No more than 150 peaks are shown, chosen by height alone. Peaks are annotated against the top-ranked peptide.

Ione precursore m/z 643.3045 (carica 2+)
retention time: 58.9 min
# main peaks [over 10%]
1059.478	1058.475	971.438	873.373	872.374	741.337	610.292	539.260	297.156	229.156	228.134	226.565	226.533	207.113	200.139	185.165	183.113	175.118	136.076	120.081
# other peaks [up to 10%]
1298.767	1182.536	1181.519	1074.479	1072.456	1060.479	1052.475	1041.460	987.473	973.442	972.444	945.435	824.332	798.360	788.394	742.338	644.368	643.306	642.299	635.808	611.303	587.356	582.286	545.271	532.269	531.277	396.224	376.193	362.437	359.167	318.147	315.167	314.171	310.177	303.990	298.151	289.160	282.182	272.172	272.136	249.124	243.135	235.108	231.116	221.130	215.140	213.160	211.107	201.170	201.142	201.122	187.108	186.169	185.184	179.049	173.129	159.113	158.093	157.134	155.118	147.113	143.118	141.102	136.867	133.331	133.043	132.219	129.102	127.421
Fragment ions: 175.118 y1, 289.160 y2, 376.193 y3, 539.260 y4, 610.292 y5, 741.337 y6, 872.374 y7, 971.438 y8, 1058.475 y9, 228.134 b2, 315.167 b3, 545.271 b5, 158.093 y1-NH3, 272.136 y2-NH3, 359.167 y3-NH3, 1041.460 y9-NH3, 211.107 b2-NH3, 297.156 b3-H2O, 396.224 b4-H2O, 200.139 a2, 643.306 precursor++, 159.113 internal SV-CO, 173.129 internal IS-CO, 183.113 internal IS-H2O, 187.108 internal SV, 201.122 internal IS, 207.113 internal AY-CO, 231.116 internal VM, 235.108 internal AY, 318.147 internal SVM, 136.076 immonium Y, 201.142 a2 iso1, 742.338 y6 iso1, 873.373 y7 iso1, 972.444 y8 iso1, 973.442 y8 iso2, 1059.478 y9 iso1, 1060.479 y9 iso2
Putative IDs:
1) NISVMMAYSNR (almost certain)
Chemical formula: C53H88N16O17S2
Monoisotopic mass: 1284.5955 Da
Taxon: Fervidobacterium changbaicum
Measured neutral mass: 1284.594 Da

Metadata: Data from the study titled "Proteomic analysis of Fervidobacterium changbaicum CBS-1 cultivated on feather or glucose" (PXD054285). The material is from Fervidobacterium changbaicum. Experimental condition: strain: CBS-1; genome: CP026721. Digestion was done with trypsin. Run on Orbitrap Exploris 480.